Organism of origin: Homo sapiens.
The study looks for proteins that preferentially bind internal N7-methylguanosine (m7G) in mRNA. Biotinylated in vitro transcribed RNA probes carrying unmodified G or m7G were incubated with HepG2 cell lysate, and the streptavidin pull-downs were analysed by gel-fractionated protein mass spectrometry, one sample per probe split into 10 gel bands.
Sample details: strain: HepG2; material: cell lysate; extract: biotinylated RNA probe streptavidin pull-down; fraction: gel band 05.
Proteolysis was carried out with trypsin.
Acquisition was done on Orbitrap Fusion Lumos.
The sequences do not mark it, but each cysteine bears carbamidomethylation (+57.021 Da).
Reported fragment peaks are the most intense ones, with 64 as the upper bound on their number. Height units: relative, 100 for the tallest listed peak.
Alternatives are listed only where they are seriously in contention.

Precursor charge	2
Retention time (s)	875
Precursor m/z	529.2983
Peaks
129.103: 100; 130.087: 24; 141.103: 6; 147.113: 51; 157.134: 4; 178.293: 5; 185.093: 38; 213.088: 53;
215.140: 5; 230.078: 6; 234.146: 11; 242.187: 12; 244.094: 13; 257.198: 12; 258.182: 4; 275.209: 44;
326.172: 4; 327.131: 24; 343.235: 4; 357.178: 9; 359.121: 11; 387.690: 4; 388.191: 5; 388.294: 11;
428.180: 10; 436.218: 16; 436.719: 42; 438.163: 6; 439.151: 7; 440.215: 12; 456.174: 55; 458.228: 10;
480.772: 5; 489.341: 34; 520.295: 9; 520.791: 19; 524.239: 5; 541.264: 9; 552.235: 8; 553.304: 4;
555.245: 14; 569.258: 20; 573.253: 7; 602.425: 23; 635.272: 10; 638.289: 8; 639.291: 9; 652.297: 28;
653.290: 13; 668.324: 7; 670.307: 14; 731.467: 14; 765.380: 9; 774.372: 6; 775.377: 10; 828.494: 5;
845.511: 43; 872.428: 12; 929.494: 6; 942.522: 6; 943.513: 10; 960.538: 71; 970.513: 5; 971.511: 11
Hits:
* PDNEITIKK (prob. 99%)
Calculated mass: 1056.5815 Da; Source protein: Cell growth-regulating nucleolar protein (LYAR, Q9NX58); Measured neutral mass: 1056.582 Da; Termini: one end was not made by the enzyme
Assignments: y1 147.113; y2 275.209; y3 388.294; y4 489.341; y5 602.425; y6 731.467; y7 845.511; y8 960.538; y8++ 480.772; b2 213.088; b3 327.131; b4 456.174; b5 569.258; b6 670.307; y1-H2O 129.103; y1-NH3 130.087; y2-H2O 257.198; y2-NH3 258.182; y8-H2O 942.522; y8-NH3 943.513; b4-H2O 438.163; b4-NH3 439.151; b5-NH3 552.235; b6-H2O 652.297; b7-H2O 765.380; a2 185.093; a4 428.180; a5 541.264; p-H2O++ 520.295; p-NH3++ 520.791; int(IT) 215.140; int(DN) 230.078; int(IK) 242.187; int(NE) 244.094; int(TIK) 343.235; int(NEI) 357.178; int(DNE) 359.121; int(NEIT) 458.228